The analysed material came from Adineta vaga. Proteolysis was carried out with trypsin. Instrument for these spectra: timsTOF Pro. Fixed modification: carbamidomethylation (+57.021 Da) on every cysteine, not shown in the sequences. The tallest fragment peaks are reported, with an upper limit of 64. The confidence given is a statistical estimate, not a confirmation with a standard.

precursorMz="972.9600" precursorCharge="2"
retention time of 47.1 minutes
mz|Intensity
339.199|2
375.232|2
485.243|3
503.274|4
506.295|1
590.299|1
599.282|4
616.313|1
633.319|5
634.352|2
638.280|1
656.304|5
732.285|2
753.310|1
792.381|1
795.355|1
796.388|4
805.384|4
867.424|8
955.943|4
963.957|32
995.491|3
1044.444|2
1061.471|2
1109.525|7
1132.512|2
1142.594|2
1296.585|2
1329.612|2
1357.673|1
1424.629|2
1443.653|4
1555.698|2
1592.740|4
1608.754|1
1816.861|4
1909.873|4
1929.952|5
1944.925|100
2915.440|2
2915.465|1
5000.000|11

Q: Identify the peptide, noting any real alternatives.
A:
* QPLYNGYNQAYEESIR (0.99)

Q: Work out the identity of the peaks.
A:
339.199: b3
375.232: y3
485.243: b4-NH3
599.282: b5-NH3
616.313: b5
633.319: y5
656.304: b6-NH3
795.355: y13-NH3 2+
796.388: y6
867.424: y7
963.957: prec-H2O 2+
995.491: y8
1061.471: b9-NH3
1109.525: y9
1132.512: b10-NH3
1329.612: y11
1424.629: b12-NH3
1443.653: y12
1816.861: y15
1944.925: prec

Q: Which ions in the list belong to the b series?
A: b3 and b5.

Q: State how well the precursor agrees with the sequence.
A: The expected m/z is 972.9580, making the error +2.1 ppm.

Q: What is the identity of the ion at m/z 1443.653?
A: That's y12 at m/z 1443.653, in other words the last 12 residues (NGYNQAYEESIR), charge 1+.